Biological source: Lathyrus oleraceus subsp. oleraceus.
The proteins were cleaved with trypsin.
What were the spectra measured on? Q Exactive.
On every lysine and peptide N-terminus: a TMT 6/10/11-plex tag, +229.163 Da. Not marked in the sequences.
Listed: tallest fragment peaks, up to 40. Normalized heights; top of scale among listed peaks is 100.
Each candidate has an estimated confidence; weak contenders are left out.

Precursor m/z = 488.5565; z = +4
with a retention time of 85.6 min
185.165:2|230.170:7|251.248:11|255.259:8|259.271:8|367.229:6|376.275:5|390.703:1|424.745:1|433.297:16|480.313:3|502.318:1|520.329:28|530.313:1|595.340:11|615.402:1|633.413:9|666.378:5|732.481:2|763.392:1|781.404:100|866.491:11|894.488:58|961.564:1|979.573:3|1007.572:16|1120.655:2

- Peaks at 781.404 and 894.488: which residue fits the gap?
  Observed 113.084, residue mass 113.084, matched to leucine or isoleucine (L/I).

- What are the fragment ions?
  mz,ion
230.170,whole tag
367.229,b1
376.275,y1
433.297,y2
480.313,b2
502.318,y3-H2O
520.329,y3
595.340,b3
615.402,y4-H2O
633.413,y4
666.378,b4
732.481,y5
763.392,b5-H2O
781.404,b5
866.491,a6
894.488,b6
979.573,a7
1007.572,b7
1120.655,b8

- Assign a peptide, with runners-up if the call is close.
  HIDADLILVVLSGK (prob. 99%)

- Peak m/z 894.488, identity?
  m/z 894.488 is b6: the first 6 residues (HIDADL), charge 1+.

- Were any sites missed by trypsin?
  Zero.